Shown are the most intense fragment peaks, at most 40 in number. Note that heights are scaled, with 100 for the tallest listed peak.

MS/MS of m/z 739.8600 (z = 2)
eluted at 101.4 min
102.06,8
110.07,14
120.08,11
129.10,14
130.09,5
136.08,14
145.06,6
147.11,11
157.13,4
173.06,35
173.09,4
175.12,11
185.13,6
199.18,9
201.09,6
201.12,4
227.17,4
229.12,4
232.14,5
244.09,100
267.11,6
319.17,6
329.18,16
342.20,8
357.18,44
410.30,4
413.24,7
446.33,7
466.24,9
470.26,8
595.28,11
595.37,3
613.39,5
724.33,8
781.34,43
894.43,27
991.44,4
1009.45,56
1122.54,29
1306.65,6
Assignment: [Carbamyl]-EALIDLGEEFSGR [very high, 99%]
Formula: C63H99N17O24
Calculated monoisotopic mass: 1477.7049 Da
Error: +0.4 ppm
Matched intensity: 83%
Measured neutral mass: 1477.705 Da
Order not fixed by the main ion series: none
Assignments: b2 at 244.09, y9 at 1009.45, b3 at 357.18, y7 at 781.34, b1 at 173.06, y10 at 1122.54, y8 at 894.43, a3 at 329.18, immonium F at 120.08, y1 at 175.12, y5 at 595.28, internal LI-CO at 199.18, y4 at 466.24, y6 at 724.33, immonium E at 102.06, b4 at 470.26, internal LID at 342.20, y12 at 1306.65, a1 at 145.06, internal AL at 185.13, y3 at 319.17, y2 at 232.14, y9-H2O at 991.44, internal ID at 229.12, internal AL-CO at 157.13, internal ID-CO at 201.12, internal LI at 227.17

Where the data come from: The sample analysed here came from Homo sapiens. Experimental condition: material: liver tissue; method: LC-MS/MS, Q Exactive HF. Enzyme used for proteolysis: trypsin. Spectra were acquired by HCD fragmentation.